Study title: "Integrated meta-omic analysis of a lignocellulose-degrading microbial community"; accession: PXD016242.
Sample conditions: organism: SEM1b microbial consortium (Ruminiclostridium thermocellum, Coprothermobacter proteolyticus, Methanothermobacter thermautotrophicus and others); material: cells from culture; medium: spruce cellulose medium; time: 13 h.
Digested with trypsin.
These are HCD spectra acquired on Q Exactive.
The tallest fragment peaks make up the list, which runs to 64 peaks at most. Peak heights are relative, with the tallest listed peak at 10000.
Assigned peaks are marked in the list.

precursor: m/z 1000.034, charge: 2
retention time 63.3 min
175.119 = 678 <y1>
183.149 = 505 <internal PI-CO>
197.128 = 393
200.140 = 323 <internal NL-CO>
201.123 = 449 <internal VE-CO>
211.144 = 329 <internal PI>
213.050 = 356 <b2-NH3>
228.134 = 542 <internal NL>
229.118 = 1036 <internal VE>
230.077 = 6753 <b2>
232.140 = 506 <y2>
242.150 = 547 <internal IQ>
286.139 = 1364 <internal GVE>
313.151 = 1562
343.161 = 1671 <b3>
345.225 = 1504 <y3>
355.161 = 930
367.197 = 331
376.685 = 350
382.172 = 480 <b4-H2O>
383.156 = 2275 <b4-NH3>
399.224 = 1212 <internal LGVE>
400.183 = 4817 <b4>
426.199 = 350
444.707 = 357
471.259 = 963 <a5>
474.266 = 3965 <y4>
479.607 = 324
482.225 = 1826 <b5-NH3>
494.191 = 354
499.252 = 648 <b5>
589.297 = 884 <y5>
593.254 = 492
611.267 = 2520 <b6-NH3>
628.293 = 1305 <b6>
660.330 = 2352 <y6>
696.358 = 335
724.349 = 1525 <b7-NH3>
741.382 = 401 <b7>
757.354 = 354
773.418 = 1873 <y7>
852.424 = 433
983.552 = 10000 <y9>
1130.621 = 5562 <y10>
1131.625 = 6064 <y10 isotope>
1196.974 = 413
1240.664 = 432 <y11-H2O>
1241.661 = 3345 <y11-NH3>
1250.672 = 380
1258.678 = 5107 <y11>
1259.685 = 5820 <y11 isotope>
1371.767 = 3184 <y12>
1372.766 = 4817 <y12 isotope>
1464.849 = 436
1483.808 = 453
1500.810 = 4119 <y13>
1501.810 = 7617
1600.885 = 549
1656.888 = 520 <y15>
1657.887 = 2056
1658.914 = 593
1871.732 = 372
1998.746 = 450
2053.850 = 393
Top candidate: DNLGVEIQFPIIADELGR (confidence 98%)
PTMs: none
Molecular formula: C89H143N23O29
Calculated mass: 1998.0422 Da
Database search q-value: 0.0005
Protein match: Peroxiredoxin (COPRO5265_0056, B5Y6N1)
Protein positions: 92-109
Observed mass: 1998.053 Da
Order not fixed by the main ion series: D1-N2, P10-I11